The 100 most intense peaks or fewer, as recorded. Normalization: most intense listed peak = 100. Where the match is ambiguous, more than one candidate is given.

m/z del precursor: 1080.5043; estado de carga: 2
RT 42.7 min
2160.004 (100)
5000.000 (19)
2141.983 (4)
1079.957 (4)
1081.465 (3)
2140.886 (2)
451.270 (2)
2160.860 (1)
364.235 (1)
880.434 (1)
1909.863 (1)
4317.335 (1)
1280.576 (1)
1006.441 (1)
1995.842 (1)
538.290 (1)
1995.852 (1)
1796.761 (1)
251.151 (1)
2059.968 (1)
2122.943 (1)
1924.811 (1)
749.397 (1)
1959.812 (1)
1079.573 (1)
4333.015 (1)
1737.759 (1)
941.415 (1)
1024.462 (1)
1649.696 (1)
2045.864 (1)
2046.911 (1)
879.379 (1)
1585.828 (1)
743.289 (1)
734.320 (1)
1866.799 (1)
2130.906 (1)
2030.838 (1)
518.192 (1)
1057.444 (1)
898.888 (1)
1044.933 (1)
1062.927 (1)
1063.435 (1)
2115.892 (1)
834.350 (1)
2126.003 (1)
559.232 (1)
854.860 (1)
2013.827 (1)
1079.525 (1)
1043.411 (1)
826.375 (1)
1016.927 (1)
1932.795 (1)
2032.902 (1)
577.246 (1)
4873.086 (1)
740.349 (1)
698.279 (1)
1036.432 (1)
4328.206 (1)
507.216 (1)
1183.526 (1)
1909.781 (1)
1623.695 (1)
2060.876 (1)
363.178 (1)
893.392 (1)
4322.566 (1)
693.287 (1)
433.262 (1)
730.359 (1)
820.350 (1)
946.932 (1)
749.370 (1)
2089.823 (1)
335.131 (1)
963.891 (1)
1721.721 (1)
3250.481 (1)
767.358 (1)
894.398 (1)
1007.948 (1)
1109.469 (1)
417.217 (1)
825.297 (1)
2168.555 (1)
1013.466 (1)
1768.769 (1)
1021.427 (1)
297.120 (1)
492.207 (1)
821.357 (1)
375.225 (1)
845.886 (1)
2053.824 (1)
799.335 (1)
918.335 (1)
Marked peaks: 2160.004 (parent), 451.270 (b4), 364.235 (b3), 880.434 (b8), 1909.863 (y17), 1280.576 (y11), 538.290 (y4), 251.151 (b2), 749.397 (b7), 941.415 (y8), 2046.911 (y18), 898.888 (y16^2), 740.349 (y6), 1183.526 (y10), 893.392 (b16^2), 946.932 (y17-NH3^2), 1768.769 (b16-NH3), 375.225 (y3)
Candidate sequences:
  LHISPSNMPNQNSSDYLDK 60%
  other 40%
Neutral mass: 2158.994 Da

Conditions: The sample material stems from Adineta vaga. Protease: trypsin. What were the spectra measured on? timsTOF Pro.